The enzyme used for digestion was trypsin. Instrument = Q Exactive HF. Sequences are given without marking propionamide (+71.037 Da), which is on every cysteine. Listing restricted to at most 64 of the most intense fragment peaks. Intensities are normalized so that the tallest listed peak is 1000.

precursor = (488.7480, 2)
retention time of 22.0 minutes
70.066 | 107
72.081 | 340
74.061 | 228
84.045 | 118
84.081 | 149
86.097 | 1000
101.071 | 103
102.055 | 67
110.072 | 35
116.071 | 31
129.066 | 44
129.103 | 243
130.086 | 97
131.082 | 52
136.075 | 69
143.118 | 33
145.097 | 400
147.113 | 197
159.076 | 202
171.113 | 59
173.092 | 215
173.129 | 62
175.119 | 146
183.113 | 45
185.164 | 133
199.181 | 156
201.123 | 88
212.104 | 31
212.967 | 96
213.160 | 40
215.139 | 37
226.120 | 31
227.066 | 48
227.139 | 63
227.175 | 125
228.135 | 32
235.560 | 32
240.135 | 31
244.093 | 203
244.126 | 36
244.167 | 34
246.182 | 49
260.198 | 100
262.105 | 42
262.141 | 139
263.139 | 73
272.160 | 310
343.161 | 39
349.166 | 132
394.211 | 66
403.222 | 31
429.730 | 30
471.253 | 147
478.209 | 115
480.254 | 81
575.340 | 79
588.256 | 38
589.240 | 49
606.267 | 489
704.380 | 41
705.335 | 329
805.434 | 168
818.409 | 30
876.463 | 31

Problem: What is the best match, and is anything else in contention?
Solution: TGLVQECR, 0.99

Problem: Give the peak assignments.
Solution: Imm-V = 72.081 | a_1 = 74.061 | Imm-E-H2O = 84.045 | Imm-L/I = 86.097 | Imm-Q = 101.071 | Imm-E = 102.055 | a_2 = 131.082 | int GL-CO = 143.118 | b_2 = 159.076 | int GL = 171.113 | y_1 = 175.119 | int LV-CO = 185.164 | int LV = 213.160 | int VQ = 228.135 | a_3 = 244.167 | b_3 = 272.160 | y_2 = 349.166 | y_3 = 478.209 | y_4-H2O = 588.256 | y_4-NH3 = 589.240 | y_4 = 606.267 | y_5 = 705.335
Likely interfering peptide: TATESEVLK, 2+, precursor 489.26. Ions: y_1 = 147.113 | b_2 = 173.092 | y_2 = 260.198 | y_5 = 575.340 | y_6 = 704.380 | y_7 = 805.434 | y_8 = 876.463